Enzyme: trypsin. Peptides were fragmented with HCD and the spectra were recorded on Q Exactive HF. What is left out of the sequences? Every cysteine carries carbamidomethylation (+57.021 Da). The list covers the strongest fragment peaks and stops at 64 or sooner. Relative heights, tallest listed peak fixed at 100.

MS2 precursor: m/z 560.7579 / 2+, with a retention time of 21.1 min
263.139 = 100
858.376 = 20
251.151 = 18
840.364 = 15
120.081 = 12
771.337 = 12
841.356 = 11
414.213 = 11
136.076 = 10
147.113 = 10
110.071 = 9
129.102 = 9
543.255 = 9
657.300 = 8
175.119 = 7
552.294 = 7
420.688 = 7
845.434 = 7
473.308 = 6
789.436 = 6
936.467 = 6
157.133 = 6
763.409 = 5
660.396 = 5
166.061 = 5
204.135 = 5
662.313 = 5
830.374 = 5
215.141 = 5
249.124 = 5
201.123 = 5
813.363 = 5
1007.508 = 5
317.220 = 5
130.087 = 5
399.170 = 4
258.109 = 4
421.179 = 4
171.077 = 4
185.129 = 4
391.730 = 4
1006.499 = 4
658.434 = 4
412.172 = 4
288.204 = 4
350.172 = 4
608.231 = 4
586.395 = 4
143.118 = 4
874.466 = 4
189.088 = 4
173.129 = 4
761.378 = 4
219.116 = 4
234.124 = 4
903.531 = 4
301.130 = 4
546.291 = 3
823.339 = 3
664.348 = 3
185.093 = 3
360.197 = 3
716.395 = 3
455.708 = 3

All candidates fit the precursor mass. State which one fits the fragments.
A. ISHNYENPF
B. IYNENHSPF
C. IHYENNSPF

Answer: C
Series b and y, matched ions: 3 for A, 4 for B and 8 for C.

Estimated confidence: 99%
Annotation: 110.071 = Imm-H, 120.081 = Imm-F, 136.076 = Imm-Y, 185.093 = int. SP, 251.151 = b2, 263.139 = y2, 301.130 = int. HY, 350.172 = y3, 414.213 = b3, 420.688 = b7-H2O++, 421.179 = b7-NH3++, 543.255 = b4, 657.300 = b5, 771.337 = b6, 830.374 = a7, 840.364 = b7-H2O, 841.356 = b7-NH3, 858.376 = b7